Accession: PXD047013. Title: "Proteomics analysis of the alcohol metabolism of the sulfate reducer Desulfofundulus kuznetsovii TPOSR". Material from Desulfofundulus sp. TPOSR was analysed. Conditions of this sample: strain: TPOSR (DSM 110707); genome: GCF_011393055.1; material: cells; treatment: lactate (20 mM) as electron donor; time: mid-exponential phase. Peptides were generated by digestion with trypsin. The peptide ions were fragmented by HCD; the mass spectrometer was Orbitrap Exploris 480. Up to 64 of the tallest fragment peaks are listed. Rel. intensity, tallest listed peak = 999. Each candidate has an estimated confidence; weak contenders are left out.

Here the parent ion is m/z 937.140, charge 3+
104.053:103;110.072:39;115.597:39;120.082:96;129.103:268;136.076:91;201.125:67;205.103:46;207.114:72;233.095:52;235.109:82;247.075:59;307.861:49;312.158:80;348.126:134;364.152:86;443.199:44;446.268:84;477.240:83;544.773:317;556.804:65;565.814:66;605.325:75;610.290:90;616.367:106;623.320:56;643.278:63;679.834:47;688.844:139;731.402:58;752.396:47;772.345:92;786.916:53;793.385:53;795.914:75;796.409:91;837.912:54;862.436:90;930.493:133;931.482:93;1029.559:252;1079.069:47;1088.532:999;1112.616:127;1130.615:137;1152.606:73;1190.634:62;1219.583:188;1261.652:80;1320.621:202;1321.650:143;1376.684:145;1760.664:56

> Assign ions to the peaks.
y10+ 1088.53, y10++ 544.77, y1-H2O+ 129.10, b9+ 1029.56, y12+ 1320.62, y11+ 1219.58, b12+ 1376.68, b12++ 688.84, b10+ 1130.62, TMD internal 348.13, b8+ 930.49, b10-H2O+ 1112.62, y6+ 616.37, immonium M 104.05, immonium Y 136.08, b14++ iso1 796.41, y11++ 610.29, y8+ 862.44, b3+ 364.15, y4+ 446.27, b4+ 477.24, b2+ 235.11, b11+ 1261.65, b5+ 605.33, b14++ 795.91, a2+ 207.11, VT internal 201.13, b10++ 565.81, b10-H2O++ 556.80, PEMDGI internal 643.28, MD internal 247.08, y7+ 731.40, b14-H2O++ 786.92, TM internal 233.10, b12-H2O++ 679.83, TM-CO internal 205.10

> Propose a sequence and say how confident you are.
  YAELKPDIVTMDITMPEMDGIEAVK: strong, 90%

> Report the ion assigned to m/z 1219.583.
At m/z 1219.583: y11+, corresponding to the last 11 residues (MPEMDGIEAVK), charge 1+.

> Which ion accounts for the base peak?
The peak at m/z 1088.532 comes from y10+, that is, the last 10 residues (PEMDGIEAVK), charge 1+.

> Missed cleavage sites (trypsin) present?
None were missed.